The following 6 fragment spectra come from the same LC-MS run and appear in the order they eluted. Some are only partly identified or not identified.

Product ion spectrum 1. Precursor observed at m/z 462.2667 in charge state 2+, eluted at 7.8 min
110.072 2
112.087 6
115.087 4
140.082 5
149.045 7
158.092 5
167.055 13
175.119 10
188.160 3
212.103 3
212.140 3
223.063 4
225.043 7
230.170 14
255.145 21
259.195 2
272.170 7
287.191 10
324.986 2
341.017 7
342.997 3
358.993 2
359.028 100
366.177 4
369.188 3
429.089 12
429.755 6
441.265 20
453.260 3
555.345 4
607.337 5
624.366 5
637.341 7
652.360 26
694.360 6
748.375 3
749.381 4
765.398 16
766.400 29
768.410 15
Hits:
1) (+229.16)-GPGPNPR - less likely, 30%
Matched peaks: 112.087 = Imm-R-NH3 | 158.092 = y1-NH3 | 175.119 = y1 | 230.170 = tag ion | 255.145 = y2-NH3 | 259.195 = a1 | 272.170 = y2 | 287.191 = b1 | 366.177 = int(PGPN) | 369.188 = y3-NH3 | 441.265 = b3 | 453.260 = precursor-H2O^2 | 624.366 = a5 | 637.341 = y6 | 652.360 = b5

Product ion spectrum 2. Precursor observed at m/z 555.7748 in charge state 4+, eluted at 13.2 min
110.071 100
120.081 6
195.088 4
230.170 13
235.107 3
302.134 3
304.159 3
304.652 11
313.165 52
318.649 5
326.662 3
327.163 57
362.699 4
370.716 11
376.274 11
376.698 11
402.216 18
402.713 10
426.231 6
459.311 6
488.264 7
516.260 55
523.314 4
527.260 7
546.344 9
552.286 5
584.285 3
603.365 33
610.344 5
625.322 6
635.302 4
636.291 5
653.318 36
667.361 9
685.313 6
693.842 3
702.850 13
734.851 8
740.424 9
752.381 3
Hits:
1) (+229.16)-GDNHVVSDFSEHGSM(+15.99)K(+229.16) - almost certain, 99%
Matched peaks: 110.071 = Imm-H | 120.081 = Imm-F | 195.088 = int(HG) | 230.170 = tag ion | 235.107 = int(FS) | 302.134 = int(VSD) | 318.649 = b4-NH3^2 | 327.163 = b4^2 | 370.716 = y5-CH4SO^2 | 376.274 = y1 | 376.698 = b5^2 | 402.216 = b2 | 402.713 = y5^2 | 426.231 = b6^2 | 459.311 = y2-CH4SO | 488.264 = a3 | 516.260 = b3 | 523.314 = y2 | 527.260 = b8^2 | 546.344 = y3-CH4SO | 552.286 = y8-CH4SO^2 | 584.285 = y8^2 | 603.365 = y4-CH4SO | 610.344 = y3 | 625.322 = a4 | 635.302 = b4-H2O | 636.291 = b4-NH3 | 653.318 = b4 | 667.361 = y4 | 685.313 = y10^2 | 702.850 = y11-CH4SO^2 | 734.851 = y11^2 | 740.424 = y5-CH4SO | 752.381 = b5

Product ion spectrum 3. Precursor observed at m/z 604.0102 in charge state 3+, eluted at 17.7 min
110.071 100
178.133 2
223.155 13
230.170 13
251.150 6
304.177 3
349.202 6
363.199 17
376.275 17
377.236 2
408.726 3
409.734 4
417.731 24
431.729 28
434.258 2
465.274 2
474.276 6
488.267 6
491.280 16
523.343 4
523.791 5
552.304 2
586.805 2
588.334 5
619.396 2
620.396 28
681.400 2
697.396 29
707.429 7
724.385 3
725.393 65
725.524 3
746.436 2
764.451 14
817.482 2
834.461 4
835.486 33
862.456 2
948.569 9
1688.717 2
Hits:
1) (+229.16)-FGGPHHIAGSPFK(+229.16) - almost certain, 99%
Matched peaks: 110.071 = Imm-H | 223.155 = int(HI-CO) | 230.170 = tag ion | 251.150 = int(HI) | 363.199 = b5^2 | 376.275 = y1 | 377.236 = b1 | 409.734 = y6-NH3^2 | 431.729 = b6^2 | 434.258 = b2 | 488.267 = b7^2 | 491.280 = b3 | 523.343 = y2 | 523.791 = b8^2 | 552.304 = b9^2 | 586.805 = b10-H2O^2 | 588.334 = b4 | 620.396 = y3 | 697.396 = a5 | 707.429 = y4 | 725.393 = b5 | 746.436 = y5-H2O | 764.451 = y5 | 817.482 = y6-H2O | 834.461 = a6 | 835.486 = y6 | 862.456 = b6 | 948.569 = y7

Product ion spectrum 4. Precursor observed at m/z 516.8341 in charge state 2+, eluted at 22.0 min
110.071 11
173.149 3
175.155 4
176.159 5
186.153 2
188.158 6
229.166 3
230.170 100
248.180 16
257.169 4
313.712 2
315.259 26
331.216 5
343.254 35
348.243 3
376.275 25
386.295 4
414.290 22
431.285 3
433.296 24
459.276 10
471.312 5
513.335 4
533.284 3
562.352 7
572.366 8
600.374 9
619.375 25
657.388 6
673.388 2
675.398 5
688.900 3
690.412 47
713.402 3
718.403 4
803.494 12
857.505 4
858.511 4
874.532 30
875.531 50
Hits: no reliable match

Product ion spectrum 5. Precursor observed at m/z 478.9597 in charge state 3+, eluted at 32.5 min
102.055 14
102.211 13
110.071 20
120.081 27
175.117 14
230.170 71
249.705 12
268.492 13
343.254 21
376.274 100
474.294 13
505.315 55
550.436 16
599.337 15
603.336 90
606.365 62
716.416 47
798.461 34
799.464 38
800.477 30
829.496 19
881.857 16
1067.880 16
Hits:
1) (+229.16)-LMELLTEK(+229.16) - almost certain, 99%
Matched peaks: 102.055 = Imm-E | 230.170 = tag ion | 343.254 = b1 | 376.274 = y1 | 474.294 = b2 | 505.315 = y2 | 603.336 = b3 | 606.365 = y3 | 716.416 = b4 | 829.496 = b5

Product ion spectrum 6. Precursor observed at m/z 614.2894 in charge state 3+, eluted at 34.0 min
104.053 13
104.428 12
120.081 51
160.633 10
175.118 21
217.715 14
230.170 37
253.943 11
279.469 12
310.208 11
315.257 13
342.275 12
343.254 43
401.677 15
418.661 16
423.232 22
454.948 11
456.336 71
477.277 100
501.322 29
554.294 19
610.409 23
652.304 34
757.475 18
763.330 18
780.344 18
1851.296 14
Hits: no confident match

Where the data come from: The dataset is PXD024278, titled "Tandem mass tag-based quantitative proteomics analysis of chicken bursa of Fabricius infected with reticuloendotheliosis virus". The sample comes from Gallus gallus. Conditions of this sample: strain: specific-pathogen-free chicken; material: bursa of Fabricius; fraction: 5. Protein cleavage by trypsin. Instrument = Q Exactive Plus; fragmentation = HCD.